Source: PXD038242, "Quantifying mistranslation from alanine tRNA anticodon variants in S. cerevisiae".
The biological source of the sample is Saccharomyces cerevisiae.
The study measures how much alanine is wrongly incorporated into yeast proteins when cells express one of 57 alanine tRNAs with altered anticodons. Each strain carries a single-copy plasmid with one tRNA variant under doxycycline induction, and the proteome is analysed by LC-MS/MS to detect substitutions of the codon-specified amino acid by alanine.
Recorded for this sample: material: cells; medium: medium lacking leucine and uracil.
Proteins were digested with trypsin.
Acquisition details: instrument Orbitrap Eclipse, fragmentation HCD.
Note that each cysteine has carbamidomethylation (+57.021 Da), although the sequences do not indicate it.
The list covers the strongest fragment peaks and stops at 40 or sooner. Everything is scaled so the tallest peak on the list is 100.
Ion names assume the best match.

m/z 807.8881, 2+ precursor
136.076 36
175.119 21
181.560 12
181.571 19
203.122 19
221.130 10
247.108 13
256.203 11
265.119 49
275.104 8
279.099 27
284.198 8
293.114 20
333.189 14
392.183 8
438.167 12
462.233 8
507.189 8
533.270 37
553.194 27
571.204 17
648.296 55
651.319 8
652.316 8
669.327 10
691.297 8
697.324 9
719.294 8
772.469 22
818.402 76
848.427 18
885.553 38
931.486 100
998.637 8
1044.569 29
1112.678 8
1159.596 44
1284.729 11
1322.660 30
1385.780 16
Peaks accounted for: {"y1 +R": 175.119, "y3 +TG": 333.189, "y4 +E": 462.233, "y5 +A": 533.270, "y6 +D": 648.296, "y7 +K(ac)": 818.402, "y8 +L": 931.486, "y9 +I": 1044.569, "y10 +D": 1159.596, "y11 +Y": 1322.660, "b2 +EY": 293.114, "b4 +YD": 571.204, "b2-18": 275.104, "b3-18": 438.167, "b4-18": 553.194, "a2": 265.119, "LK(ac)-28 internal": 256.203, "YD internal": 279.099, "LK(ac) internal": 284.198, "YDI internal": 392.183, "Y immonium": 136.076}
Peptide call: EYYDILK(ac)DAETGR (confidence 0.99)
Chemical formula: C71H107N17O26
Theoretical neutral mass: 1613.7573 Da
Precursor mass error: +2.7 ppm
Protein: Activator of stress genes 1 (ASG1, P40467)
Location: 623-635
Neutral mass: 1613.762 Da
Order not shown by the fragments: E1-Y2, T11-G12